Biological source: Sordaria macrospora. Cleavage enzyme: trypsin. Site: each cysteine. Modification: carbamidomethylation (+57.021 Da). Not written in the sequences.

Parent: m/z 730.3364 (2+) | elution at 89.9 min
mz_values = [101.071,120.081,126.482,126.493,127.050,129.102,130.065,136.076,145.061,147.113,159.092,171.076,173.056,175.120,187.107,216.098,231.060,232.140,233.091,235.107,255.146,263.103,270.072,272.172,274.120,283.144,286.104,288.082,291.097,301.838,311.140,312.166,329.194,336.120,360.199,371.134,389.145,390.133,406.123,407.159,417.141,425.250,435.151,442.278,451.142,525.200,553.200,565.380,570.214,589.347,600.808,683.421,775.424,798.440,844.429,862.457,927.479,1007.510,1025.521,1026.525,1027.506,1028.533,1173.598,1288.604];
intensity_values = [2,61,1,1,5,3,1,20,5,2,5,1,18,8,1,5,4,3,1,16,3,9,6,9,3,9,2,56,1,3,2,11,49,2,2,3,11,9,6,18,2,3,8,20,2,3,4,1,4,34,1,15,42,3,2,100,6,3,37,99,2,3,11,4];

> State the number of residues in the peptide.
Number of residues: 12.

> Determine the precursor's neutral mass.
The calculation (m/z − 1.00728) × 2 returns 1458.658 Da.

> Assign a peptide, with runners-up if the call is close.
GDDFYSWFLGPR
Confidence: 0.99

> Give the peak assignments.
m/z 862.457: y7
m/z 120.081: immonium F
m/z 288.082: b3
m/z 329.194: y3
m/z 775.424: y6
m/z 1025.521: y8
m/z 589.347: y5
m/z 136.076: immonium Y
m/z 442.278: y4
m/z 407.159: a4
m/z 173.056: b2
m/z 235.107: internal DF-CO
m/z 312.166: y3-NH3
m/z 283.144: internal FY-CO
m/z 272.172: y2
m/z 263.103: internal DF
m/z 435.151: b4
m/z 175.120: y1
m/z 270.072: b3-H2O
m/z 159.092: immonium W
m/z 145.061: a2
m/z 231.060: internal DD
m/z 1007.510: y8-H2O
m/z 425.250: y4-NH3
m/z 274.120: internal SW
m/z 255.146: y2-NH3
m/z 311.140: internal FY
m/z 417.141: b4-H2O

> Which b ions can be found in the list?
b2, b3 and b4.

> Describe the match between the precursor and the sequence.
The error is +1.0 ppm relative to the theoretical m/z of 730.3357.

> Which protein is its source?
sphingolipid C(9)-methyltransferase (SMACR_02133, A0A8S8ZW78), residues 214 to 225.

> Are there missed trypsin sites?
Missed cleavages: none.